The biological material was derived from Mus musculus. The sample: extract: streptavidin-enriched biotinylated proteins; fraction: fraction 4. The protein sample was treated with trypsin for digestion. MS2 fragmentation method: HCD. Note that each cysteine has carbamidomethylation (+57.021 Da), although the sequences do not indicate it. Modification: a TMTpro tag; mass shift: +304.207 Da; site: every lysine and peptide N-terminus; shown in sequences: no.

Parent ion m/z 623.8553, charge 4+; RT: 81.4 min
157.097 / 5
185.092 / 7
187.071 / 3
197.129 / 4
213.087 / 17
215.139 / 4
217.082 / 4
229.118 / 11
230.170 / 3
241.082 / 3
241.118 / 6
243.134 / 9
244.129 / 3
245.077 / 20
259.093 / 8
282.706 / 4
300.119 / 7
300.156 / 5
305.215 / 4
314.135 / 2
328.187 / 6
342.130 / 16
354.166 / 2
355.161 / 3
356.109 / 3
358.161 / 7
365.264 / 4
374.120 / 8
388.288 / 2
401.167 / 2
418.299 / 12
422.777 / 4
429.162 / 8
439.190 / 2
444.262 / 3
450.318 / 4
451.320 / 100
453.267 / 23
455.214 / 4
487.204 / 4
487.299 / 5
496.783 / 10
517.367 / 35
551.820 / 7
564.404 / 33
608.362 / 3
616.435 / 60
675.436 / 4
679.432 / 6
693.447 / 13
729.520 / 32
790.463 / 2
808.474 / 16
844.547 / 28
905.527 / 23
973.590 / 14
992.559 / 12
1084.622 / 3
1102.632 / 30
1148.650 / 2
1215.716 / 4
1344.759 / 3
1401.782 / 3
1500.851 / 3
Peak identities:
451.320 → y1
616.435 → b3
517.367 → b2
564.404 → y2
729.520 → b4
1102.632 → b7
844.547 → b5
453.267 → y5++
905.527 → y5
245.077 → int DE
213.087 → int PD
808.474 → y4
342.130 → int PDE
973.590 → b6
693.447 → y3
418.299 → b1
992.559 → y6
229.118 → int LD
496.783 → y6++
243.134 → int EL
374.120 → int DEE
429.162 → int SPDE
259.093 → int EE
358.161 → int LDE
300.119 → int SPD
185.092 → int SP
328.187 → int VLD
157.097 → int GV
300.156 → int LEG
282.706 → y2++
215.139 → int EL-CO
217.082 → int DE-CO
1215.716 → b8
675.436 → y3-H2O
487.204 → int LDEE
455.214 → int PDEL
305.215 → tag ion
244.129 → int GVS
1344.759 → b9
1401.782 → b10
241.082 → int EE-H2O
444.262 → y5-H2O++
187.071 → int EG
1500.851 → b11
356.109 → int DEE-H2O
1084.622 → b7-H2O
1148.650 → y8
790.463 → y4-H2O
Candidate peptides: {"LVVLDEELEGVSPDELK": "almost certain"}
Modifications: only the fixed ones; Molecular formula: C99[13C]14H188N20[15N]4O37; Calculated mass: 2491.3918 Da; Mass error: +0.1 ppm; Explained intensity: 91%; Backbone bonds with an ion: 16 of 16; Protein's organism: Mus musculus; Observed mass: 2491.392 Da